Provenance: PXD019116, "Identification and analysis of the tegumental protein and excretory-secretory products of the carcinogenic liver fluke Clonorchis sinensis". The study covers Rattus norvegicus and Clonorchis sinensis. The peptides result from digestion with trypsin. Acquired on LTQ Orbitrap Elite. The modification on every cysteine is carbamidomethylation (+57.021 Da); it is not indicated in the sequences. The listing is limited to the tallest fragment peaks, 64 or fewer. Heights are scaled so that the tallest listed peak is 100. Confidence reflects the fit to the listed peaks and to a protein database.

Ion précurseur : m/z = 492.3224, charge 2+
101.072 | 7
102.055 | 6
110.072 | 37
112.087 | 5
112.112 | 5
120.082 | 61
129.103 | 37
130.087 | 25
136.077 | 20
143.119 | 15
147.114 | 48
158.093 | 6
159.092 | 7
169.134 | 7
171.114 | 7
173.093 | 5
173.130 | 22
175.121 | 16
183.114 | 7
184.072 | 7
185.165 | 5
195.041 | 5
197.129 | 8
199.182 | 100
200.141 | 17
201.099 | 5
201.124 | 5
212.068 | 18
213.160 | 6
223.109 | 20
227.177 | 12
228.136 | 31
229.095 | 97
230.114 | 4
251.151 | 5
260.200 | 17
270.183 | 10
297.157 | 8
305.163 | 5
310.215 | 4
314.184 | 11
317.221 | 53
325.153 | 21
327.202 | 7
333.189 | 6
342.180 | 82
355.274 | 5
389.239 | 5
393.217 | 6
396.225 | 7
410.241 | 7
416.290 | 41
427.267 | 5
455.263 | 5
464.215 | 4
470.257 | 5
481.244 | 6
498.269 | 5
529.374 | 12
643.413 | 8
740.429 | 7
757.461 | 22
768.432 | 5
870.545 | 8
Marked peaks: 129.103 y1-H2O | 130.087 y1-NH3 | 147.114 y1 | 199.182 a2 | 227.177 b2 | 260.200 y2 | 270.183 internal-LVG | 317.221 y3 | 327.202 internal-NLV | 342.180 internal-LNN | 416.290 y4 | 427.267 y8-NH3 2+ | 455.263 b4 | 529.374 y5 | 643.413 y6 | 740.429 y7-NH3 | 757.461 y7 | 870.545 y8
Rank 1: LLNNLVGLK, probability 99%
Mass error: +12.9 ppm | Share of listed intensity explained: 46% | Stretches of unproven order: none